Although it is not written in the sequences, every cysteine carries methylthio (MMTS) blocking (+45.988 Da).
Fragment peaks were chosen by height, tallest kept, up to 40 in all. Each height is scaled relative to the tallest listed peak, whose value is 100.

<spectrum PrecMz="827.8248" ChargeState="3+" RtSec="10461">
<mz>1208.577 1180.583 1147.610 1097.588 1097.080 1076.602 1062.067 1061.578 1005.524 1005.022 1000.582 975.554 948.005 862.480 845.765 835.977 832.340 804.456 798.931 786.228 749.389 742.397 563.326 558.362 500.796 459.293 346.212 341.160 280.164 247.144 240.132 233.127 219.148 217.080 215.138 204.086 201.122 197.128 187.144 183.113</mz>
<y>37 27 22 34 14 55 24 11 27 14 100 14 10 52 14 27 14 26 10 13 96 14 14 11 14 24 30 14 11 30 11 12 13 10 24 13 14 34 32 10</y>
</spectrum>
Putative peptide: VFVLVISNPVNSLVPVMVSNILK (high)
Mods: none; Elemental formula: C116H197N27O30S; Monoisotopic mass: 2480.4440 Da; Cleavages seen: 8 of 22; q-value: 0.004; Protein: Malate dehydrogenase, cytoplasmic (MDH2, P22133); Observed mass: 2480.453 Da; Residues the ladder does not order: V1-F2, I6-S7, N8-V14, P15-V16, M17-N20, I21-K23
Ion assignments:
* 187.14 = y3++
* 219.15 = a2
* 247.14 = b2
* 346.21 = b3
* 459.29 = b4
* 500.80 = y9++
* 558.36 = b5
* 804.46 = y7
* 862.48 = y16++
* 1000.58 = y9

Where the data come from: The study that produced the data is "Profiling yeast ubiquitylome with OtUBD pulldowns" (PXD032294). The biological source of the sample is Saccharomyces cerevisiae. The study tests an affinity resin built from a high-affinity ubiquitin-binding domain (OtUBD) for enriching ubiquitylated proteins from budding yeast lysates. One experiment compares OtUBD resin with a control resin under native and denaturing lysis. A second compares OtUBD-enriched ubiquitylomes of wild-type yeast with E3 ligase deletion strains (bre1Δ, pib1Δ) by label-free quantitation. The sample: material: whole cell lysate, affinity pulldown eluate; medium: YPD; time: mid-exponential phase. Protease for the digest: trypsin. MS/MS acquired on Q Exactive.